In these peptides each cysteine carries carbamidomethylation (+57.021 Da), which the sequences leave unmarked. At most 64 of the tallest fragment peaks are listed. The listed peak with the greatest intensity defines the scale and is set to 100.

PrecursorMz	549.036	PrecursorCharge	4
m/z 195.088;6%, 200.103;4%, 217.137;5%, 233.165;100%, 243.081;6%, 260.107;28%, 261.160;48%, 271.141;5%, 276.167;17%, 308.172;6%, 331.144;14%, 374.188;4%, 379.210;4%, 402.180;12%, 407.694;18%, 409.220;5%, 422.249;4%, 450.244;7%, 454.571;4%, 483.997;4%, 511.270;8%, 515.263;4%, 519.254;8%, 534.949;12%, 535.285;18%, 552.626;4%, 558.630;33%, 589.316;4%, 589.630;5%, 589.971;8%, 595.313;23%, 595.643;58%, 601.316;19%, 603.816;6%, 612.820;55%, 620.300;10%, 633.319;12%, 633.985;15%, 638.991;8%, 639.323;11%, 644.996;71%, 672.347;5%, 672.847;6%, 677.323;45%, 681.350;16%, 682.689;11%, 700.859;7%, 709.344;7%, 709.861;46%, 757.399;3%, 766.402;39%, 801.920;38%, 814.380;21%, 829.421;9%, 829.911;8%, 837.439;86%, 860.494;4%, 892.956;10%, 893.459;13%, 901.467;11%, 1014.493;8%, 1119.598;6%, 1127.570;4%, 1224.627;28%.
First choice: FLMQAAIGHPLTVHGTGGQ[Deamidated]TR
ID confidence: probable
PTMs: deamidation on Q19; Elemental formula: C96H153N29O28S; Theoretical neutral mass: 2192.1161 Da; Matched intensity: 81%; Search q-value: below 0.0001; Protein match: NAD dependent epimerase/dehydratase family protein (FEAC_10160, A0A0D8FYD1); Stretches of unproven order: T12-V13, G17-Q19, T20-R21
Interpreted peaks:
y2	276.167
y5	519.254
y6	620.300
y7	677.323
y8	814.380
y8²⁺	407.694
y10	1014.493
y11	1127.570
y12	1224.627
y12²⁺	612.820
y13²⁺	681.350
y13³⁺	454.571
y14²⁺	709.861
y15²⁺	766.402
y15³⁺	511.270
y16²⁺	801.920
y16³⁺	534.949
y17²⁺	837.439
y17³⁺	558.630
y18²⁺	901.467
y18³⁺	601.316
y19³⁺	644.996
y19⁴⁺	483.997
y20³⁺	682.689
b2	261.160
y12-H2O²⁺	603.816
y13-H2O²⁺	672.347
y14-H2O²⁺	700.859
y18-NH3²⁺	892.956
b3-H2O	374.188
b7-H2O	757.399
a2	233.165
GH internal	195.088
QA internal	200.103
MQ internal	260.107
QAA internal	271.141
IGH internal	308.172
MQA internal	331.144
AIGH internal	379.210
MQAA internal	402.180
y16³⁺ iso1	535.285
y13-H2O²⁺ iso1	672.847
y18-NH3²⁺ iso1	893.459

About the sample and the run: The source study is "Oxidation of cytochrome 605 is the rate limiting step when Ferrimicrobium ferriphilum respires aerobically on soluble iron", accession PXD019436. The sample was taken from Ferrimicrobium acidiphilum DSM 19497. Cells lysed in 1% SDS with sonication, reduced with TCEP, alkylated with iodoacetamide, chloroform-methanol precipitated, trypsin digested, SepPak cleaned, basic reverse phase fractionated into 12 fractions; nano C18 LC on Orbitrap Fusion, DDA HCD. Sample conditions: strain: DSM 19497; material: cells. Digestion of the proteins employed trypsin. Acquisition: HCD on Orbitrap Fusion.